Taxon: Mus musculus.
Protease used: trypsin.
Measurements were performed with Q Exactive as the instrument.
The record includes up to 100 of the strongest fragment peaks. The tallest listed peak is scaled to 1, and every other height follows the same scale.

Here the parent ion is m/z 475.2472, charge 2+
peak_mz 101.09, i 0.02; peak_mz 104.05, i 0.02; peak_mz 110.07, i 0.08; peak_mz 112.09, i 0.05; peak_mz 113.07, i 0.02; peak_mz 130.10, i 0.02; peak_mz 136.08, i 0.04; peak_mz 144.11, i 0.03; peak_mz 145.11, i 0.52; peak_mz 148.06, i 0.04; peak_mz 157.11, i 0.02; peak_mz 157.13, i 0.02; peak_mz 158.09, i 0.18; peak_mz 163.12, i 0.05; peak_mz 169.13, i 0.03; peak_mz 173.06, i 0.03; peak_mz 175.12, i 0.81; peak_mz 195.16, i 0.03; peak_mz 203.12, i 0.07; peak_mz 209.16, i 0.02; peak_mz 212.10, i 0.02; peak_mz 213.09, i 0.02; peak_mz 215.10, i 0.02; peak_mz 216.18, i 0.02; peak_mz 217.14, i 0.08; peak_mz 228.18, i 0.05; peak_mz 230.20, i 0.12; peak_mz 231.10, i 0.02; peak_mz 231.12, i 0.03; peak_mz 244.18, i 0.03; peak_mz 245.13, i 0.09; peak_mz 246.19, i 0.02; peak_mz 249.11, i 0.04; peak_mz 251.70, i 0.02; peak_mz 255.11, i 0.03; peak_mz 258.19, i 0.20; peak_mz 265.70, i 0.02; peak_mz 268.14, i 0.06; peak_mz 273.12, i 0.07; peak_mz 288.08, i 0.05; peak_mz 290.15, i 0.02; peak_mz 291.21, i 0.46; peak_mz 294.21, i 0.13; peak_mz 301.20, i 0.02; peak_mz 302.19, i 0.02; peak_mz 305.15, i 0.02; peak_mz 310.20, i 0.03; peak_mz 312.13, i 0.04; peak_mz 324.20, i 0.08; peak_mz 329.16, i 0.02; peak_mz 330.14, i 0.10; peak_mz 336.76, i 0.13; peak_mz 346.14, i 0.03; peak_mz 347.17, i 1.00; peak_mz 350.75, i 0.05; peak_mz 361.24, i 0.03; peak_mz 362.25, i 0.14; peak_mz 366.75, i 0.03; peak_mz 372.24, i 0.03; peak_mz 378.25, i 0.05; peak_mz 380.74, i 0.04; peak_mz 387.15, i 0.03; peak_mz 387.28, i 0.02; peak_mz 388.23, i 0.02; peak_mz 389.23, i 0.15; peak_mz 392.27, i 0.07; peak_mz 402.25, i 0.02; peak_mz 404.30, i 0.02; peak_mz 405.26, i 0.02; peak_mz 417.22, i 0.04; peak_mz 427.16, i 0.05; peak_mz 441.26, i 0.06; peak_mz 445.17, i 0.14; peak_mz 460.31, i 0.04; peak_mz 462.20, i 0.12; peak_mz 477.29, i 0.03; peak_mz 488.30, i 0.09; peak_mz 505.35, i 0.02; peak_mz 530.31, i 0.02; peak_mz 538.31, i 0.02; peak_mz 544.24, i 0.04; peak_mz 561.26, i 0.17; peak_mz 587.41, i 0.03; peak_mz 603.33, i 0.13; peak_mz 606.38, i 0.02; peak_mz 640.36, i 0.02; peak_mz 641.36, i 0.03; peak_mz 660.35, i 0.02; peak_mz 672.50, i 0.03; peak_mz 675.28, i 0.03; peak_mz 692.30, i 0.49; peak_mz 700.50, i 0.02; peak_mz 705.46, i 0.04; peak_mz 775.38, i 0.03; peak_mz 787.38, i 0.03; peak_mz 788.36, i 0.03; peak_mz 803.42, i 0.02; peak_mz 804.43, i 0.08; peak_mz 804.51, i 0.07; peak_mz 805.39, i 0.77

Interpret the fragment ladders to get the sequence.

A neutral mass of 948.480 Da follows from the precursor at m/z 475.2472 with charge 2+.

y-ion ladder, read starting at the C-terminus, from H2O plus a proton (19.018):
y1 175.12: +156.10 = R
y2 290.15: +115.03 = D
y3 347.17: +57.02 = G
y4 462.20: +115.03 = D
y5 561.26: +99.06 = V
y6 692.30: +131.04 = M
Whole peptide (MH+) minus the last y ion: 257.19 = L/I with the terminal +144.10

Starting from a proton (1.007), the b series reads from the N-terminus:
b1 258.19: +257.18 = L/I with the terminal +144.10
b2 389.23: +131.04 = M
b3 488.30: +99.07 = V
b4 603.33: +115.03 = D
b5 660.35: +57.02 = G
b6 775.38: +115.03 = D
Between the last b ion and the whole peptide (MH+ - H2O): 156.10 = R

The spectrum matches (+144.10)-LMVDGDR, whose calculated mass is 948.482 Da. Telling L from I takes more than these masses.

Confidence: confident, 99%
Fragment ions:
175.12,y1+
290.15,y2+
347.17,y3+
462.20,y4+
561.26,y5+
692.30,y6+
258.19,b1+
389.23,b2+
488.30,b3+
603.33,b4+
660.35,b5+
775.38,b6+
157.11,y1-H2O+
158.09,y1-NH3+
273.12,y2-NH3+
329.16,y3-H2O+
330.14,y3-NH3+
445.17,y4-NH3+
544.24,y5-NH3+
675.28,y6-NH3+
230.20,a1+
361.24,a2+
460.31,a3+
173.06,int. DG
203.12,int. MV-CO
215.10,int. VD
231.12,int. MV
288.08,int. DGD
346.14,int. MVD
387.15,int. VDGD
104.05,imm. M
112.09,imm. R-NH3
145.11,whole tag